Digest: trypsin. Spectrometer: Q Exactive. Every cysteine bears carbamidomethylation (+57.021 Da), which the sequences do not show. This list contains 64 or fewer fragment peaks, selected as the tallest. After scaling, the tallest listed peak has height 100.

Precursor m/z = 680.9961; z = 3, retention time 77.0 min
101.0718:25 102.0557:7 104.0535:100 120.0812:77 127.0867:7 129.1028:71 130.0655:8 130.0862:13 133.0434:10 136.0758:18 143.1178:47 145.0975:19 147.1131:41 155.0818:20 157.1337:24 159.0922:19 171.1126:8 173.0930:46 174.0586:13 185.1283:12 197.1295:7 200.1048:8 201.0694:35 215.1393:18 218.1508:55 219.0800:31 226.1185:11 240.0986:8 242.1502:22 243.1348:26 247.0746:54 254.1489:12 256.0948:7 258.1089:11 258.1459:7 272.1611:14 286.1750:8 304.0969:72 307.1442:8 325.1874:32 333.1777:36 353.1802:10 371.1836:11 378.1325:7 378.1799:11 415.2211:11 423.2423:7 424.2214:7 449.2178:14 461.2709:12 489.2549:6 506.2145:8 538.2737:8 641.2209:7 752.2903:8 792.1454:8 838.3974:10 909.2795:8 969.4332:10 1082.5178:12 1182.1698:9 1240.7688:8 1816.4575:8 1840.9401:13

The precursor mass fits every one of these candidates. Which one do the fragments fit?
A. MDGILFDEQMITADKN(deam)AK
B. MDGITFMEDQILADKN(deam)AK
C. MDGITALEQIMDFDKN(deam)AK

Option C. Matching the b and y ions to the spectrum gives 6 for A, 6 for B and 9 for C.

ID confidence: very high
Fragment annotation: imm(Q) at 101.0718, imm(E) at 102.0557, imm(M) at 104.0535, imm(F) at 120.0812, y1-H2O at 129.1028, y1-NH3 at 130.0862, internal GI-CO at 143.1178, internal TA-CO at 145.0975, y1 at 147.1131, internal TA-H2O at 155.0818, internal AL-CO at 157.1337, internal GI at 171.1126, internal TA at 173.0930, internal AL at 185.1283, internal IT-H2O at 197.1295, internal IT at 215.1393, y2 at 218.1508, a2 at 219.0800, internal EQ-H2O at 240.0986, internal QI at 242.1502, internal LE at 243.1348, b2 at 247.0746, internal GIT-H2O at 254.1489, internal EQ at 258.1089, internal GIT at 272.1611, internal ITA at 286.1750, b3 at 304.0969, y3 at 333.1777, y6-H2O 2+ at 353.1802, internal DFD at 378.1325, internal TALE at 415.2211, y4 at 461.2709, y7 at 838.3974, y8 at 969.4332, y9 at 1082.5178